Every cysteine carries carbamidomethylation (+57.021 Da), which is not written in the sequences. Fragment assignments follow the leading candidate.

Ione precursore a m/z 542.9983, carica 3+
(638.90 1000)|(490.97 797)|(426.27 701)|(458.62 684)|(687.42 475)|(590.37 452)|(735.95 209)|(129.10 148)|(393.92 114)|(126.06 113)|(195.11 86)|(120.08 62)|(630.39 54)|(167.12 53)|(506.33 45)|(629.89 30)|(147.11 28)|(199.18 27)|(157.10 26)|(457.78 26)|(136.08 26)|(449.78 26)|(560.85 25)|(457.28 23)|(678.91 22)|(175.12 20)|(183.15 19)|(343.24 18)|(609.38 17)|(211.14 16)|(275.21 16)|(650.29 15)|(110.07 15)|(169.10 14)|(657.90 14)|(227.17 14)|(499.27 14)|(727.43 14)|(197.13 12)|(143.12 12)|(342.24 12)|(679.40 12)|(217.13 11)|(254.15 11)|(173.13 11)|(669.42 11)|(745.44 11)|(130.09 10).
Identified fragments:
129.10,a2
157.10,b2
167.12,int(PP-28)
169.10,int(PA)
175.12,y1
195.11,int(PP)
197.13,int(VP)
199.18,int(LI-28)
227.17,int(LI)
254.15,b3
449.78,y9^2
458.62,y14^3
490.97,y15^3
499.27,y5-17
506.33,y10^2
590.37,y12^2
630.39,y13-17^2
638.90,y13^2
678.91,y14-17^2
687.42,y14^2
727.43,y15-17^2
735.95,y15^2
Likeliest peptide: GVPPPPAIGVLIARGGR [90%]
Modified residues: none; Share of listed intensity explained: 75%; Bond coverage: 7 of 16; Measured neutral mass: 1625.973 Da

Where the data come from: These are HCD spectra. The peptides are synthetic standards.